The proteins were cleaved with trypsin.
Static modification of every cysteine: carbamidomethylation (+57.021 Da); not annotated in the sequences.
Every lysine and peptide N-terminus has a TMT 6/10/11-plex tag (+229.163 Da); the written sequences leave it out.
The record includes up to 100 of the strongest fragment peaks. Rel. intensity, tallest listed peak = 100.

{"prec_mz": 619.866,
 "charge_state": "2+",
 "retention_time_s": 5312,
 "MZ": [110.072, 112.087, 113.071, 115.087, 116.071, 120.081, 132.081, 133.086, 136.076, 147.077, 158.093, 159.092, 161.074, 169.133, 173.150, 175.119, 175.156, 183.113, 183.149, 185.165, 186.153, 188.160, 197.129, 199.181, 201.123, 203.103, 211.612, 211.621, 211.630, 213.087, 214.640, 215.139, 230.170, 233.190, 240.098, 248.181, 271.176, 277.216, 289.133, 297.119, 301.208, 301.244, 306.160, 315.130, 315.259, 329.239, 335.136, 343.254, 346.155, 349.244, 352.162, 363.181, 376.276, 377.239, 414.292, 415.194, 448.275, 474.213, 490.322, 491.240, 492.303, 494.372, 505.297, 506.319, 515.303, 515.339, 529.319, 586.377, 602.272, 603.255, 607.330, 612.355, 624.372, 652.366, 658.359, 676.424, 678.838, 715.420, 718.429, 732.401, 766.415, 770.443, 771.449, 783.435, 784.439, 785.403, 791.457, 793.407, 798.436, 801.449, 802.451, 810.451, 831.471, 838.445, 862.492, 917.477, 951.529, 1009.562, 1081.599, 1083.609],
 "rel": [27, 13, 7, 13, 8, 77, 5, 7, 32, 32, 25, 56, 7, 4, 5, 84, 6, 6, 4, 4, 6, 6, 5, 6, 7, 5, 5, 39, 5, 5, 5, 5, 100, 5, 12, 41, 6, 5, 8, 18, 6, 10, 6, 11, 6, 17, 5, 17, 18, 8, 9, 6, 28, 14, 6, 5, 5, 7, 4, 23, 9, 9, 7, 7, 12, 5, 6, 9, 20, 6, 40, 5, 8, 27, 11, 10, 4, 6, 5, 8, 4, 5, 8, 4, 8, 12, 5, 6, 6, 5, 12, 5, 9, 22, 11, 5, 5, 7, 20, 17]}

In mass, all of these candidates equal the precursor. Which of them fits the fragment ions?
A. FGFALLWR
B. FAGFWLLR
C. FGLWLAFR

Candidate B. Matched b and y ions by option: 4 for A, 9 for B and 3 for C.

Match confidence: 0.99
Fragment matches: y1 = 175.119, y6 = 791.457, y7 = 862.492, b1 = 377.239, b2 = 448.275, b3 = 505.297, b4 = 652.366, b5 = 838.445, b6 = 951.529, y1-NH3 = 158.093, y2-NH3 = 271.176, a1 = 349.244, a4 = 624.372, a5 = 810.451, immonium R-NH3 = 112.087, immonium F = 120.081, immonium W = 159.092, intact tag = 230.170